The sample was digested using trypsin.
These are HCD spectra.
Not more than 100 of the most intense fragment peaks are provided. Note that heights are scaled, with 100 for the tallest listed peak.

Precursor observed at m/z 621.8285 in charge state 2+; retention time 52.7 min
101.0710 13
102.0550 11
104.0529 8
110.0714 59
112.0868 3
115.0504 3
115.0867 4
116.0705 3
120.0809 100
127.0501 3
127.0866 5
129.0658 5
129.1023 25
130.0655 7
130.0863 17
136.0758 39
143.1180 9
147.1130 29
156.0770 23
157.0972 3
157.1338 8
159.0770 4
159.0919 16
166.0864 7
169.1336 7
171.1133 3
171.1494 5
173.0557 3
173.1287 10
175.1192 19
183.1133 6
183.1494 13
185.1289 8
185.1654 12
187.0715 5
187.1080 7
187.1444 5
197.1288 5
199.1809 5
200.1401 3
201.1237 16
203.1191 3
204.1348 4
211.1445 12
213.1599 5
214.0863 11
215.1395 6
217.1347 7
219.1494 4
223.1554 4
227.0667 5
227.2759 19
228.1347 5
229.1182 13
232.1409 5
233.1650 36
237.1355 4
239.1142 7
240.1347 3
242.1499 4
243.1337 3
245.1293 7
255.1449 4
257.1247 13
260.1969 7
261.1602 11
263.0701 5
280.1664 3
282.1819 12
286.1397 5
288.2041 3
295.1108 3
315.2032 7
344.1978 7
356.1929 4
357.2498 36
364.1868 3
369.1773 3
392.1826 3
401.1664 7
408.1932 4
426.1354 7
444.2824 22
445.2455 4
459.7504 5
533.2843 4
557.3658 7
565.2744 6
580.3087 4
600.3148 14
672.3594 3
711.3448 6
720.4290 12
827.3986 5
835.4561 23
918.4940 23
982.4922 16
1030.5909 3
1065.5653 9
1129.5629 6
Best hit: LFM[Oxidation]DYLSPLK - confident
PTMs: oxidation on M3; Formula: C59H91N11O16S; Share of listed intensity explained: 44%; Bond coverage: 9 of 9; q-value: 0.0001; Neutral mass: 1241.642 Da
Fragment annotation: [(147.1130, "y1"), (260.1969, "y2"), (357.2498, "y3"), (444.2824, "y4"), (557.3658, "y5"), (720.4290, "y6"), (835.4561, "y7"), (982.4922, "y8"), (1129.5629, "y9"), (261.1602, "b2"), (408.1932, "b3"), (129.1023, "y1-H2O"), (130.0863, "y1-NH3"), (918.4940, "y8-CH4SO"), (1065.5653, "y9-CH4SO"), (344.1978, "b3-CH4SO"), (233.1650, "a2"), (364.1868, "internal-YLS"), (392.1826, "internal-DYL"), (426.1354, "internal-M[Oxidation]DY"), (104.0529, "immonium M"), (120.0809, "immonium F"), (136.0758, "immonium Y")]